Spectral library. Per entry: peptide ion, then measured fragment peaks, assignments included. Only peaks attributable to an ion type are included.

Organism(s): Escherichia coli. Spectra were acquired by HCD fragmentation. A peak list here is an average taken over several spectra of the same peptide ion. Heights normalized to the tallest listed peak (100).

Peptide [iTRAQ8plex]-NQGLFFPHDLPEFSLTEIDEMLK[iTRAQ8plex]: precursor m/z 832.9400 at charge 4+
102.056	22	Imm-E
104.054	56	Imm-M
110.072	12	Imm-H
173.130	14	int SL-CO
197.130	25	int LT-H2O
201.125	7	int SL
203.104	9	int TE-CO
213.088	6	int TE-H2O
215.141	8	int LT
227.104	17	int PE
229.120	11	int DL
231.099	22	int TE
235.123	7	int PH
245.078	19	int DE
305.212	11	whole tag
350.148	15	int PHD
358.164	8	int EID
374.174	10	int PEF
419.255	11	b1+
451.319	100	y1+
461.204	6	int PEFS
463.233	6	int PHDL
547.316	7	b2+
564.404	54	y2+
604.339	13	b3+
623.342	7	b8++
680.855	42	b9++
695.446	20	y3+
717.424	17	b4+
737.397	44	b10++
824.491	12	y4+
850.446	38	b12++
864.492	21	b5+
923.981	18	b13++
939.516	22	y5+
958.492	32	b14-H2O++
967.497	18	b14++
1015.035	7	b15-H2O++
1052.603	8	y6+
1065.559	10	b16-H2O++
1139.087	6	b17++
1360.704	9	b9+
1473.787	13	b10+
Confidence: 0.99

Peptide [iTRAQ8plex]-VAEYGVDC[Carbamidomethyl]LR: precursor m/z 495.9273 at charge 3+
102.056	21	Imm-E
129.103	13	int GV-CO
133.044	3	Imm-C(cam)
136.076	100	Imm-Y
157.098	6	int GV
158.092	4	y1-NH3+
173.093	4	int AE-CO
175.120	21	y1+
193.098	2	int YG-CO
201.088	5	int AE
221.093	3	int YG
246.127	3	int C[Carbamidomethyl]L-CO
271.177	4	y2-NH3+
274.123	2	int C[Carbamidomethyl]L
276.066	6	int DC[Carbamidomethyl]
288.204	5	y2+
305.210	14	whole tag
376.286	7	a1+
404.279	42	b1+
431.208	3	y3-NH3+
447.323	2	a2+
448.235	20	y3+
475.317	24	b2+
546.238	3	y4-NH3+
563.262	23	y4+
576.365	5	a3+
604.360	31	b3+
662.330	8	y5+
719.352	30	y6+
824.440	4	b5+
882.416	8	y7+
Confidence: 0.99

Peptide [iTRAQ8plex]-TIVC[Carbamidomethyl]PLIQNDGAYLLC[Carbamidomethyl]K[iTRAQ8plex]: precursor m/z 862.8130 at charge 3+
101.072	23	Imm-Q
133.044	28	Imm-C(cam)
136.077	100	Imm-Y
244.094	11	int DGA
287.101	12	int NDG
305.213	48	whole tag
358.139	14	int QND
406.261	42	b1+
451.320	78	y1+
452.329	12	y1+ iso1
519.347	33	b2+
611.352	62	y2+
618.417	62	b3+
724.440	42	y3+
778.448	68	b4+
837.522	25	y4+
960.589	12	a6+
988.587	62	b6+
1000.588	21	y5+
1101.674	37	b7+
Confidence: 0.99

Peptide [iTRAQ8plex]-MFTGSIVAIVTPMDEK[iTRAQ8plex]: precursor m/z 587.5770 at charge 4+
102.056	39	Imm-E
104.054	29	Imm-M
284.200	29	int IVA
305.212	40	whole tag
344.130	27	int PMD
436.254	72	b1+
451.320	100	y1+
462.248	54	y5++
555.329	14	a2+
562.353	14	y2-H2O+
580.364	37	y2+
583.321	31	b2+
695.388	48	y3+
741.394	17	b4+
810.417	51	b5-H2O+
826.432	21	y4+
828.427	50	b5+
923.493	47	y5+
941.515	38	b6+
1040.576	13	b7+
1111.624	22	b8+
Confidence: 0.99